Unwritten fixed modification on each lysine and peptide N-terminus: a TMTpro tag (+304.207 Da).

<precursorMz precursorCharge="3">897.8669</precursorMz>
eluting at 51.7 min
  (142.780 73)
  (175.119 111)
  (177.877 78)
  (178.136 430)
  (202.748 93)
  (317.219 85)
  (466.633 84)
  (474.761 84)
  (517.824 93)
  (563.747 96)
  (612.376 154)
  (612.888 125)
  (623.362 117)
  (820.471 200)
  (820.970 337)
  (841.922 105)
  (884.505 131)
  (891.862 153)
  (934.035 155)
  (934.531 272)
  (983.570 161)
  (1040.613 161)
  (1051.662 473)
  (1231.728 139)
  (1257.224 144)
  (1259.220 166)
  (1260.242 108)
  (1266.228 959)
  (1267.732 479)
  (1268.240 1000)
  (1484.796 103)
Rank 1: TTRKEQTADGVAVIPVLQR picked at isotope +1 [highly likely, 90%]
Theoretical neutral mass: 2689.5736 Da | Bond coverage: 6 of 18 | From protein: ADP-sugar pyrophosphatase (NUDT5, Q9UKK9)
Ion assignments: 175.119 [y1] | 612.376 [y5] | 1051.662 [y10] | 612.888 [b5++] | 820.471 [b9++] | 934.035 [b12++] | 983.570 [b13++] | 517.824 [y10-NH3++] | 891.862 [prec-NH3+++] | 820.970 [b9++ iso1] | 934.531 [b12++ iso1]

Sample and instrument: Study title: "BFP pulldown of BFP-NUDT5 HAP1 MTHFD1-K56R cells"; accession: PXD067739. Biological source: Homo sapiens. Sample conditions: strain: HAP1; material: cells; genotype: MTHFD1 K56R; extract: BFP pulldown. The enzyme used for digestion was trypsin. Data were collected with HCD fragmentation on Orbitrap Fusion Lumos.